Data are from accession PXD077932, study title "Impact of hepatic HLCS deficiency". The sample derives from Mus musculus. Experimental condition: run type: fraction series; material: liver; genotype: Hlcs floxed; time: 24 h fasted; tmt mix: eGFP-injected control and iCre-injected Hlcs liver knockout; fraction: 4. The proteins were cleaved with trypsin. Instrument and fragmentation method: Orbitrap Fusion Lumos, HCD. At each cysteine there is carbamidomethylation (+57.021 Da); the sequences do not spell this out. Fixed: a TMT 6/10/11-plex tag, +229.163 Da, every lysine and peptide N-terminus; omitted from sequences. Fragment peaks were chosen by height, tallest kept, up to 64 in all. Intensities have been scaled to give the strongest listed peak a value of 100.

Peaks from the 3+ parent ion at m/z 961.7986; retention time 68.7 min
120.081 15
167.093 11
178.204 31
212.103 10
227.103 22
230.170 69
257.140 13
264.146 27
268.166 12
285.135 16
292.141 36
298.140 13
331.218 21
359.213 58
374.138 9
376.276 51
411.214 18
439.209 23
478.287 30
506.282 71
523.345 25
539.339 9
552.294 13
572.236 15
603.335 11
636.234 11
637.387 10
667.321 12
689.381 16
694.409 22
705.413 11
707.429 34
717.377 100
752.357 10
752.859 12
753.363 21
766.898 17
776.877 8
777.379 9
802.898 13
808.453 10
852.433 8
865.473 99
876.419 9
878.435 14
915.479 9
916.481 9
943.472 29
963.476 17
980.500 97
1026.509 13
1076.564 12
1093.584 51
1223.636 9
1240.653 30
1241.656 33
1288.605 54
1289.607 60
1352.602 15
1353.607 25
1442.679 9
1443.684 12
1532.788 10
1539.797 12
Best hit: EFPNPEM[Oxidation]FDPGHFLN[Deamidated]GNGNFK
Certainty: 95%
PTMs: oxidation on M7 and deamidation on N15 | Molecular formula: C126[13C]8H189N29[15N]2O38S | Theoretical neutral mass: 2882.3740 Da | Bonds covered: 15 of 20 | Protein: Cytochrome P450 2C29 (Cyp2c29, Q64458) | Location: 400-420
Identified fragments: immonium F at 120.08, int. PN at 212.10, int. PE at 227.10, tag ion at 230.17, int. HF-CO at 257.14, int. HF at 285.14, int. PGH at 292.14, a1 at 331.22, b1 at 359.21, int. PEM[Oxidation] at 374.14, y1 at 376.28, int. PGHF at 439.21, a2 at 478.29, b2 at 506.28, y2 at 523.35, int. PGHFL at 552.29, b3 at 603.34, int. PEM[Oxidation]FD at 636.23, y3 at 637.39, int. PGHFLN[Deamidated] at 667.32, a4 at 689.38, y4 at 694.41, b4 at 717.38, y5 at 808.45, y6 at 865.47, a6 at 915.48, a6 iso1 at 916.48, b6 at 943.47, y7-NH3 at 963.48, y7 at 980.50, b7-CH4SO at 1026.51, y8-NH3 at 1076.56, y8 at 1093.58, y9-NH3 at 1223.64, y9 at 1240.65, y9 iso1 at 1241.66, b9-CH4SO at 1288.61, b9-CH4SO iso1 at 1289.61, b9 at 1352.60, b11-CH4SO at 1442.68, b11-CH4SO iso1 at 1443.68